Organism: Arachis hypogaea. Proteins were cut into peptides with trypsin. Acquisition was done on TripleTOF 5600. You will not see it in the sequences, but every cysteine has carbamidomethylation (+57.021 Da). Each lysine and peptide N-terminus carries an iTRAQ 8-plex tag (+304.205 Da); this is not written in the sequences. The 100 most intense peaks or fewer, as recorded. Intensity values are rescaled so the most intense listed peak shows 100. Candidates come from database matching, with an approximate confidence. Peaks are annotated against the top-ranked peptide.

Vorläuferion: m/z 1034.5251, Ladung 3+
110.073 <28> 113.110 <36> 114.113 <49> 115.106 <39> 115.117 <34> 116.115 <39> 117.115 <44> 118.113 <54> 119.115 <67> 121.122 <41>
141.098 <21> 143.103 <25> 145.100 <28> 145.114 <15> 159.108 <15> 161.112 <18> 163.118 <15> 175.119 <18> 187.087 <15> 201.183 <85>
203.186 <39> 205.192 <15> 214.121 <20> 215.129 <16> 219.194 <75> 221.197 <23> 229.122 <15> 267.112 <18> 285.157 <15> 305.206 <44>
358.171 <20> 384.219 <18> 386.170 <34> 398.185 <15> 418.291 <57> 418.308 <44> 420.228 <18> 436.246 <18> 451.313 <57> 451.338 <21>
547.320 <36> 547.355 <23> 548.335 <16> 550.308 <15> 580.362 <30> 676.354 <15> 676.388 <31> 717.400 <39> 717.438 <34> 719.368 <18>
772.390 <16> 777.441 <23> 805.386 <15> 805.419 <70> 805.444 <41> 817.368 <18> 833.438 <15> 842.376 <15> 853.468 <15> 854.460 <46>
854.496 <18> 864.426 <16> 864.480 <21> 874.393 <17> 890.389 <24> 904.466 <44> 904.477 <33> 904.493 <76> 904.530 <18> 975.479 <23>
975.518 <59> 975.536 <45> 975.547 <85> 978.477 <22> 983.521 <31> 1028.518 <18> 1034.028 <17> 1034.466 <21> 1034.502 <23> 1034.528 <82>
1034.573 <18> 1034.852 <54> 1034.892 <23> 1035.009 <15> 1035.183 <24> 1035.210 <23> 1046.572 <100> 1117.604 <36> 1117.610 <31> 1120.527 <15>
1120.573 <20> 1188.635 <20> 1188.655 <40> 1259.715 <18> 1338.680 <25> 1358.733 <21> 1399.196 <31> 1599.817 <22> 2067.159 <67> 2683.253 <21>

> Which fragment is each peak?
y1 (451.31); y2 (580.36); y3 (717.44); y4 (854.50); y5 (983.52); y6 (1120.57); y8 (1338.68); y11 (1599.82); y17^2 (1028.52); b1 (418.29); b2 (547.36); b3 (676.39); b4 (805.42); b5 (904.49); b6 (975.54); b7 (1046.57); b8 (1117.60); b9 (1188.64); b10 (1259.72); b11 (1358.73); parent^3 (1034.53); int. AAA (214.12); int. AAAA (285.16); imm. H (110.07); reporter (113.11); reporter (114.11); reporter (115.11); reporter (115.12); reporter (116.12); reporter (117.12); reporter (118.11); reporter (119.12); reporter (121.12); parent^3+i (1034.85); parent^3+2i (1035.18)

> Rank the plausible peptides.
IEEEVAAAAAVGSGGFAFHEHHEK
P(correct): 0.99

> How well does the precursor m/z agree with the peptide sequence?
The theoretical value, m/z 1034.5349, yields a relative error of -9.4 ppm.